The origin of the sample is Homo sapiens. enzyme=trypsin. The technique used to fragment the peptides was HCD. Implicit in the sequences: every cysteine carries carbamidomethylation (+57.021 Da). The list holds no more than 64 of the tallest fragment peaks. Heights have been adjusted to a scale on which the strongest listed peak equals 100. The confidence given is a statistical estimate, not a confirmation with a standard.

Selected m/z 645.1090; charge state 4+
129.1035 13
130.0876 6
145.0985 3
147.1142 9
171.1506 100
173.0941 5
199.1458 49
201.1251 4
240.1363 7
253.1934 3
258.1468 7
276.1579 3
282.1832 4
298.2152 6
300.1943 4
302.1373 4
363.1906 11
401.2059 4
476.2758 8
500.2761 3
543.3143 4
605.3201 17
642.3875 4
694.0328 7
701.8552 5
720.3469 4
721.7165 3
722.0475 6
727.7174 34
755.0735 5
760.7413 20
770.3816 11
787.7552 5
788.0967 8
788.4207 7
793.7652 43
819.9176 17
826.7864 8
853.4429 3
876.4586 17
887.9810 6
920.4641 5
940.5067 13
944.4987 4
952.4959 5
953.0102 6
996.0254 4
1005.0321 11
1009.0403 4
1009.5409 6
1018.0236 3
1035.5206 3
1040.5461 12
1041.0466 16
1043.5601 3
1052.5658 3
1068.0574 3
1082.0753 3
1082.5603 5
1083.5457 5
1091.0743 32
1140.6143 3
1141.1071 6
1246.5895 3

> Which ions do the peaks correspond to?
129.1035 -> y1-H2O, 130.0876 -> y1-NH3, 147.1142 -> y1, 171.1506 -> a2, 173.0941 -> y3-H2O^2, 199.1458 -> b2, 201.1251 -> VT internal, 258.1468 -> y2-H2O, 276.1579 -> y2, 282.1832 -> VVT-H2O internal, 298.2152 -> b3, 300.1943 -> VVT internal, 302.1373 -> TAE internal, 363.1906 -> y3, 401.2059 -> VTAE internal, 476.2758 -> y4, 605.3201 -> y5, 694.0328 -> y17^3, 701.8552 -> y11^2, 720.3469 -> y6, 727.7174 -> y18^3, 760.7413 -> y19^3, 770.3816 -> y12^2, 793.7652 -> y20^3, 819.9176 -> y13^2, 826.7864 -> y21^3, 876.4586 -> y14^2, 920.4641 -> y8, 940.5067 -> y15^2, 996.0254 -> y16-H2O^2, 1005.0321 -> y16^2, 1040.5461 -> y17^2, 1041.0466 -> y17^2+i, 1082.0753 -> y18-H2O^2, 1082.5603 -> y18-NH3^2, 1091.0743 -> y18^2, 1140.6143 -> y19^2, 1141.1071 -> y19^2+i, 1246.5895 -> y10

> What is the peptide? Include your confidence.
VVVVTAEKIVHRYYSLDELSEK
Certainty: near certain, 99%

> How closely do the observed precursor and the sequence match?
The calculated m/z equals 645.1035; accordingly, the error equals +8.5 ppm.

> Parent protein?
Serine/threonine-protein phosphatase CPPED1 (CPPED1, Q9BRF8), residues 280 to 301.